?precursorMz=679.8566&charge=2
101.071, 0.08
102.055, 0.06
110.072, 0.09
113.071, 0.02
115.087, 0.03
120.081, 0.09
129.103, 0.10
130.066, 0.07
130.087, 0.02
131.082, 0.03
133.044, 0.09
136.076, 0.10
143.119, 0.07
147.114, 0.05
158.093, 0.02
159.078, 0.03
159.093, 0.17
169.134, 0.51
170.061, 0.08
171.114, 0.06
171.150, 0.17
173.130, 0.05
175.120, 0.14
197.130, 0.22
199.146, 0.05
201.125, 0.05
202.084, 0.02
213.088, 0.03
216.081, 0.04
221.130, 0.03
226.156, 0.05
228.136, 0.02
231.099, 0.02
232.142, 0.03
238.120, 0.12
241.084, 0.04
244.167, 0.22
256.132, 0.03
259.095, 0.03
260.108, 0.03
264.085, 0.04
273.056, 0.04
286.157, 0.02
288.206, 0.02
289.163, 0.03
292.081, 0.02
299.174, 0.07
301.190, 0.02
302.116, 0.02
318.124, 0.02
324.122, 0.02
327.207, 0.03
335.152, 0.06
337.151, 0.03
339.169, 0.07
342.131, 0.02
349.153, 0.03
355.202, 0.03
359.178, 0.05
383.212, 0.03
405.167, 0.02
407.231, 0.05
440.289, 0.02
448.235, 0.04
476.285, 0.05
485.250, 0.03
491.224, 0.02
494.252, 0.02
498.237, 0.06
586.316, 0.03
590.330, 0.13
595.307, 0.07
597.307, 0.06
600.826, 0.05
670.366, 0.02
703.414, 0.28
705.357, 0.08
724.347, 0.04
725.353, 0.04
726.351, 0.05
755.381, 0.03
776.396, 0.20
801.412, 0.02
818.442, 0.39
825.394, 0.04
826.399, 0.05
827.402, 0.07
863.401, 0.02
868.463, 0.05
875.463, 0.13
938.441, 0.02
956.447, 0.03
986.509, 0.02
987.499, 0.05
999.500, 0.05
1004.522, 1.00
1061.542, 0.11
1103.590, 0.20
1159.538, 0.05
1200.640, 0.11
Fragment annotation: 131.082 = a2; 158.093 = y1-17; 159.078 = b2; 159.093 = immonium W; 175.120 = y1; 228.136 = a3; 238.120 = b3-18; 256.132 = b3; 288.206 = y2; 327.207 = a4; 355.202 = b4; 383.212 = int PVW; 476.285 = y4; 494.252 = y8-17(2+); 498.237 = int PVWD; 590.330 = y5; 600.826 = y10(2+); 703.414 = y6; 801.412 = y7-17; 818.442 = y7; 986.509 = y8-18; 987.499 = y8-17; 1004.522 = y8; 1103.590 = y9; 1200.640 = y10
Potential peptides:
1. GTPVWDLNSTLR [0.99]
Formula: C60H95N17O19 | Theoretical neutral mass: 1357.6990 Da | Precursor error: -0.3 ppm | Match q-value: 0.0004 | Species: Zalophus californianus | Observed mass: 1357.699 Da | Residues the ladder does not order: G1-T2, S9-T10

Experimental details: In terms of species, the sample is from Zalophus californianus. The sample: material: plasma, undepleted. Cleaved with trypsin. Note that the instrument was Orbitrap Fusion Lumos.